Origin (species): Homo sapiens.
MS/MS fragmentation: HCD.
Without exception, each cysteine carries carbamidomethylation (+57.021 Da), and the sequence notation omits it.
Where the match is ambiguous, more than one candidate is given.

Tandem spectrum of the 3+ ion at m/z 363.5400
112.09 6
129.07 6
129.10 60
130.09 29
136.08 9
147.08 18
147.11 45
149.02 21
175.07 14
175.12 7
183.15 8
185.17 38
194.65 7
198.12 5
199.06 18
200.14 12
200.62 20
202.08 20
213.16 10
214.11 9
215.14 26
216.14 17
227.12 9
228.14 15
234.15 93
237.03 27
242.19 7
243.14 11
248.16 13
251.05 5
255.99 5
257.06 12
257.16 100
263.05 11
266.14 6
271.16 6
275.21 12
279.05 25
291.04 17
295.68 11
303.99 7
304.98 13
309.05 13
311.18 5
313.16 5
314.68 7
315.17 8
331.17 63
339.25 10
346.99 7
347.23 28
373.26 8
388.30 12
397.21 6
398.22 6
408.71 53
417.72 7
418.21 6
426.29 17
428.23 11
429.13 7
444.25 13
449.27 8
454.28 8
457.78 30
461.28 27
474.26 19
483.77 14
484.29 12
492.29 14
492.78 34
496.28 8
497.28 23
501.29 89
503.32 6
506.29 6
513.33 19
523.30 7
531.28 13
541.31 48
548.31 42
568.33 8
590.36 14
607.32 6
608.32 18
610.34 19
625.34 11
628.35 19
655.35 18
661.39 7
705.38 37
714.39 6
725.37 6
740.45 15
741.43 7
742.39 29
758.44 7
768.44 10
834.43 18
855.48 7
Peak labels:
* 147.11 = y(1) +K
* 234.15 = y(2) +S
* 347.23 = y(3) +I
* 461.28 = y(4) +N
* 548.31 = y(5) +S
* 661.39 = y(6) +L
* 457.78 = y(8)(2+) +RP
* 501.29 = y(9)(2+) +S
* 175.07 = b(2) +SS
* 331.17 = b(3) +R
* 428.23 = b(4) +P
* 541.31 = b(5) +L
* 271.16 = b(5)(2+)
* 628.35 = b(6) +S
* 314.68 = b(6)(2+)
* 742.39 = b(7) +N
* 855.48 = b(8) +I
* 129.10 = y(1)-H2O
* 130.09 = y(1)-NH3
* 216.14 = y(2)-H2O
* 444.25 = y(4)-NH3
* 531.28 = y(5)-NH3
* 266.14 = y(5)-NH3(2+)
* 449.27 = y(8)-NH3(2+)
* 492.29 = y(9)-H2O(2+)
* 492.78 = y(9)-NH3(2+)
* 313.16 = b(3)-H2O
* 523.30 = b(5)-H2O
* 610.34 = b(6)-H2O
* 725.37 = b(7)-NH3
* 147.08 = a(2)
* 714.39 = a(7)
* 200.14 = int(NI-CO)
* 202.08 = int(SN)
* 228.14 = int(NI)
* 315.17 = int(LSN)
* 454.28 = int(SRPL)
* 112.09 = R-NH3 immonium
Putative IDs:
#1 SSRPLSNISK | strong, 90%
Elemental formula: C45H81N15O16
Precursor error: -0.4 ppm
Intensity explained: 50%
From protein: G2 and S phase-expressed protein 1 (GTSE1, Q9NYZ3)
Taxon: Homo sapiens
Measured neutral mass: 1087.598 Da